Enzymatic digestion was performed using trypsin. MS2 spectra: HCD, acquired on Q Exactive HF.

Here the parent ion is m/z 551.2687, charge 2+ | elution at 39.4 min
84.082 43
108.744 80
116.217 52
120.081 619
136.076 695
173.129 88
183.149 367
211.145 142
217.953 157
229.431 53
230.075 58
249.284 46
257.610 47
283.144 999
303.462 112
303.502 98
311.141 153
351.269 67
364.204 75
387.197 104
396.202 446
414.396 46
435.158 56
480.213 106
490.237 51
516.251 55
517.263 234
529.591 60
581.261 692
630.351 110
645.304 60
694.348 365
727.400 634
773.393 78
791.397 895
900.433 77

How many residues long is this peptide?
9 residues long.

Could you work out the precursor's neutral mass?
1100.523 Da, found by subtracting 1.00728 from the m/z and multiplying the difference by 2.

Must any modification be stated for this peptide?
Yes, as follows: oxidation on M7.

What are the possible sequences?
* FYPLTGM[Oxidation]EK: 99%

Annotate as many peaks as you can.
y_4	480.213
y_5	581.261
y_6	694.348
y_7	791.397
y_7²⁺	396.202
b_2	311.141
y_5-CH4SO	517.263
y_6-CH4SO	630.351
y_7-CH4SO	727.400
y_7-H2O	773.393
y_7-CH4SO²⁺	364.204
y_7-H2O²⁺	387.197
a_2	283.144
int PL-CO	183.149
int PL	211.145
int TGM[Oxidation]E	435.158
int PLTGM[Oxidation]	516.251
immonium K-NH3	84.082
immonium F	120.081
immonium Y	136.076

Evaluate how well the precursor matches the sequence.
Expected m/z 551.2679; deviation +1.5 ppm.

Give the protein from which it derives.
Arginine kinase 1 (Argk1, P48610), residues 167 to 175.